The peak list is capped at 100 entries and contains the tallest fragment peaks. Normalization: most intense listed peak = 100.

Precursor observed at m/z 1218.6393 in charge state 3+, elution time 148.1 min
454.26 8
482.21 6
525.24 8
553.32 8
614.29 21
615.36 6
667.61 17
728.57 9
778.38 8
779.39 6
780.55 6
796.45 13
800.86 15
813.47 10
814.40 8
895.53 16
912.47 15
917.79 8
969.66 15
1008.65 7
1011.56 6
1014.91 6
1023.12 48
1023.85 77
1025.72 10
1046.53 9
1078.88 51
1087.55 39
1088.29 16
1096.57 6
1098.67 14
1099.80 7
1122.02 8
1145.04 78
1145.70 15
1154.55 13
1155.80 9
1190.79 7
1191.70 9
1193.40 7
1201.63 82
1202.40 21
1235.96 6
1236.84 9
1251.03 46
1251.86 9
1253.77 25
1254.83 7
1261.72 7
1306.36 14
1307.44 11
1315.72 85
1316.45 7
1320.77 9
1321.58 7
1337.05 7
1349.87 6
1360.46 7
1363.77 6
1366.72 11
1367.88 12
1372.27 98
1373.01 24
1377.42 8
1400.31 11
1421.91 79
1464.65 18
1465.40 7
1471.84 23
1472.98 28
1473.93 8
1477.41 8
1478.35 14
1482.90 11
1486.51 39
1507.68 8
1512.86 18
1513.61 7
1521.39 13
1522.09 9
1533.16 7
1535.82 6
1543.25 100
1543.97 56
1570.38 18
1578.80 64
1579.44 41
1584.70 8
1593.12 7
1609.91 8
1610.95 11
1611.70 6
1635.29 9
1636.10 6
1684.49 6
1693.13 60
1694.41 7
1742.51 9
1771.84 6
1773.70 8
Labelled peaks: 614.29 is y5 | 615.36 is y5+i | 796.45 is b8-17 | 813.47 is b8 | 895.53 is b9-17 | 912.47 is b9 | 917.79 is y15(2+) | 969.66 is y8 | 1023.12 is y17(2+) | 1025.72 is b10 | 1087.55 is y18(2+) | 1098.67 is y9 | 1099.80 is y9+i | 1145.04 is y19(2+) | 1154.55 is b11 | 1201.63 is y20(2+) | 1251.03 is y21(2+) | 1253.77 is b12 | 1254.83 is b12+i | 1261.72 is y10 | 1306.36 is y22-18(2+) | 1366.72 is b13 | 1367.88 is b13+i | 1464.65 is b26(2+) or b14-17 | 1471.84 is y12 | 1543.25 is y26(2+) | 1578.80 is y27(2+) | 1609.91 is b15 | 1635.29 is y28(2+)
Best candidate: (+57.02)-GGVDLANEVLEVIDQPNSFKPLYELELPLEQK
Conf.: 40%
Other candidates: GGVD(+57.02)LANEVLEVIDQPNSFKPLYELELPLEQK (5%)

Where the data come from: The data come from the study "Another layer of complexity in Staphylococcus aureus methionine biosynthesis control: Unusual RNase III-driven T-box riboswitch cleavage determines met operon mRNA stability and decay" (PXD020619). Source species: Staphylococcus aureus subsp. aureus str. Newman. Digestion was done with trypsin. The fragments were produced by CID. Fragments were measured at unit resolution, so match them within 0.5 m/z.